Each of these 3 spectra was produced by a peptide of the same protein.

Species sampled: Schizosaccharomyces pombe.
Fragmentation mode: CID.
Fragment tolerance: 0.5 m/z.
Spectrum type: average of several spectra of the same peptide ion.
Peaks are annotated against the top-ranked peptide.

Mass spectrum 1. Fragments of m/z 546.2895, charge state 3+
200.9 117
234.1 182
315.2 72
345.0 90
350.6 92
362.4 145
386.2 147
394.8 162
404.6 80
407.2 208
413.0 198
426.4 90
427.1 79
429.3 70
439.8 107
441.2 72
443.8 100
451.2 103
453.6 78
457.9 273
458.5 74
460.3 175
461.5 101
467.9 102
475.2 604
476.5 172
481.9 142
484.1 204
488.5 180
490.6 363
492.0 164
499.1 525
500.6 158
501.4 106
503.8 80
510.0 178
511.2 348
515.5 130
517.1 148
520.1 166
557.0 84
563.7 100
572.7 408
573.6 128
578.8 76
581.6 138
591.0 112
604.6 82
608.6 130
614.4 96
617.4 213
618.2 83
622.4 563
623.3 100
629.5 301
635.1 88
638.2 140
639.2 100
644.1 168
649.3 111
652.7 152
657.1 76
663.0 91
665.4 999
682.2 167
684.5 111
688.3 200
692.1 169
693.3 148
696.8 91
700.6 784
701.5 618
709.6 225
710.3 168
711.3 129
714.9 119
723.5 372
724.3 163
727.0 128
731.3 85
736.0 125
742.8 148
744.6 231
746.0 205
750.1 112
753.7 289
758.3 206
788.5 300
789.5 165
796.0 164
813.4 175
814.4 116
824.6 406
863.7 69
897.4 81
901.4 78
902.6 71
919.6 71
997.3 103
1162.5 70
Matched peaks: 700.6 (b7); 475.2 (y4); 622.4 (y5); 824.6 (y7); 723.5 (y6); 629.5 (b6 or b12-18^2+); 457.9 (b9^2+); 407.2 (b8^2+); 746.0 (b14^2+); 413.0 (y7^2+); 234.1 (y2); 813.4 (b8); 386.2 (b4); 362.4 (y3 or y6^2+); 814.4 (b8 13C); 623.3 (y5 13C); 315.2 (b3); 919.6 (y8-18); 1162.5 (b11)
Plausible peptides:
- LSNANEALTTFLQSK (secure, 99%)

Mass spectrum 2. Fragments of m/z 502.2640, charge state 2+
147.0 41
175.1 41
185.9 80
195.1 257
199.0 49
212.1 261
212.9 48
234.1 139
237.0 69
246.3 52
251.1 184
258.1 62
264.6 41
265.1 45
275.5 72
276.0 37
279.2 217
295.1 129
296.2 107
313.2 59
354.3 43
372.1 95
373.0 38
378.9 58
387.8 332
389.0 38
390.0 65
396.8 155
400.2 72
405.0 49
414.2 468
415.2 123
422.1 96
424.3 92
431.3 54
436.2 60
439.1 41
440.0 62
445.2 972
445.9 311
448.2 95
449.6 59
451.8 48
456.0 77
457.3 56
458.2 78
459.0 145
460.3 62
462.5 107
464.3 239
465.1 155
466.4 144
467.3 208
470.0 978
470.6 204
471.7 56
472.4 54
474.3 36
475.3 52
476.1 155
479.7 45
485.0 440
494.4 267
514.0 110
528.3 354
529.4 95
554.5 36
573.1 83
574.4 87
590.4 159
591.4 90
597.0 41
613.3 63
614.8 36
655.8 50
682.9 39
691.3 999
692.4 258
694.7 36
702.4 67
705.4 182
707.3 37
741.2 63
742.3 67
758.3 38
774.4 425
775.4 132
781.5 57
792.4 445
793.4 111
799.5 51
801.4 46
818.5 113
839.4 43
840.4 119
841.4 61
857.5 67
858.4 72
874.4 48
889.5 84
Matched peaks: 691.3 (y6); 445.2 (y8^2+); 414.2 (y4); 792.4 (y7); 528.3 (y5); 212.1 (b2); 692.4 (y6 13C); 195.1 (b2-17); 476.1 (b4); 396.8 (y7^2+); 295.1 (b3-18); 415.2 (y4 13C); 840.4 (b8-17); 793.4 (y7 13C); 529.4 (y5 13C); 448.2 (a4); 889.5 (y8); 458.2 (b4-18); 857.5 (b8); 741.2 (b7-17); 841.4 (b8-17 13C); 313.2 (b3); 246.3 (y2); 839.4 (b8-18); 147.0 (y1); 758.3 (b7)
Plausible peptides:
- NPTYNPAVK (secure, 99%)

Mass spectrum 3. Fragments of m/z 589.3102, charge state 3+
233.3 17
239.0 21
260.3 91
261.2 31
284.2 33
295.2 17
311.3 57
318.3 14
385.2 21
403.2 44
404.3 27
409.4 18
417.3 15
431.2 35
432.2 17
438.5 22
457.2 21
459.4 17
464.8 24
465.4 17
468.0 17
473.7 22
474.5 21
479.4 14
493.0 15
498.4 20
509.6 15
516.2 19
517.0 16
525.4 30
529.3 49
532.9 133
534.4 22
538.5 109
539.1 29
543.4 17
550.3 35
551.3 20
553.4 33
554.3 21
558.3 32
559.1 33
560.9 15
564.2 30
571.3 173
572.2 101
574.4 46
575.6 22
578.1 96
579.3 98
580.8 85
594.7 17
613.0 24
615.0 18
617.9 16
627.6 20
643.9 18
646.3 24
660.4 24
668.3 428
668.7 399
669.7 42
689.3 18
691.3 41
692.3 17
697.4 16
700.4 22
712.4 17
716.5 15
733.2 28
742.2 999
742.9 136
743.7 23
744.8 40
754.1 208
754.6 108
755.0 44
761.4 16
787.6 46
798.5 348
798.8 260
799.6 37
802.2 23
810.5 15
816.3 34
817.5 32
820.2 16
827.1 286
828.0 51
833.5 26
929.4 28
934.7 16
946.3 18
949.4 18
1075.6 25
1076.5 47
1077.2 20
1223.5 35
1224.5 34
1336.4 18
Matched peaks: 742.2 (y12^2+); 668.7 (y11^2+); 798.5 (y13^2+); 827.1 (y14^2+); 754.1 (b13^2+); 532.9 (y13^3+); 538.5 (y9^2+); 579.3 (y5); 578.1 (b5); 260.3 (y2); 691.3 (b6); 431.2 (b4); 284.2 (b3); 1075.6 (y9); 473.7 (y8^2+); 692.3 (b6 13C)
Plausible peptides:
- LGIFFIEETHFGDLK (secure, 99%)

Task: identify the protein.
Probable lysophospholipase 2 (plb2, Q9UTH5).

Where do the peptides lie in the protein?
LSNANEALTTFLQSK (81-95), LGIFFIEETHFGDLK (188-202), NPTYNPAVK (610-618).

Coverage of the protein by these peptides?
39 of 644 residues; coverage 6%.